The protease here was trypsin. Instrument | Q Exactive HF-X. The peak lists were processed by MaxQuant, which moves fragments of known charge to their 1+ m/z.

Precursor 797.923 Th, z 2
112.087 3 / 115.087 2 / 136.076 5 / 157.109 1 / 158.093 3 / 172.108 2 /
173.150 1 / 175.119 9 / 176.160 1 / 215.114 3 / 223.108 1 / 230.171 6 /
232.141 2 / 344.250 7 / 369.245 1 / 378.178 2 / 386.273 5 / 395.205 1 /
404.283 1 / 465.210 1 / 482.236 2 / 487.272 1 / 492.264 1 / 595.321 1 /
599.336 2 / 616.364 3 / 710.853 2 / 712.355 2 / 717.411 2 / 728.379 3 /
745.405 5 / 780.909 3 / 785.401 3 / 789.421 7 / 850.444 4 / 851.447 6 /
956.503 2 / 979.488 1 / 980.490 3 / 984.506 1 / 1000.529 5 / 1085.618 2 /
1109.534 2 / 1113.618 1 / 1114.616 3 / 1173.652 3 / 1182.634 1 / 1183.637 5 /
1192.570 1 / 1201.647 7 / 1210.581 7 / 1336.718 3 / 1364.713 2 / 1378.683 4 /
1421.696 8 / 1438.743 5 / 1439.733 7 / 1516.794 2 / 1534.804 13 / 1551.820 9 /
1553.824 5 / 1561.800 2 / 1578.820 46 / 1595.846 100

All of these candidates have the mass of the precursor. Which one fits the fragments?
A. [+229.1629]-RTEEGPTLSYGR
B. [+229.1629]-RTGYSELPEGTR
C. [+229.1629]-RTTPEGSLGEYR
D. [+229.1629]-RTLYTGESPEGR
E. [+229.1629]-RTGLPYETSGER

[+229.1629]-RTEEGPTLSYGR, choice A. Count the b and y ions that match: 12 for A, 2 for B, 2 for C, 3 for D and 2 for E.

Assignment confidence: 99%
Explained peaks:
imm R-17: 112.087
imm Y: 136.076
y1-18: 157.109
y1-17: 158.093
y1: 175.119
y2-17: 215.114
whole tag: 230.171
y2: 232.141
y3-17: 378.178
b1: 386.273
y3: 395.205
y4-17: 465.210
y4: 482.236
y5: 595.321
b3-17: 599.336
b3: 616.364
a4: 717.411
b4-17: 728.379
b4: 745.405
b5-17: 785.401
y8: 850.444
y9: 979.488
b7: 1000.529
a8: 1085.618
b8: 1113.618
b9-18: 1182.634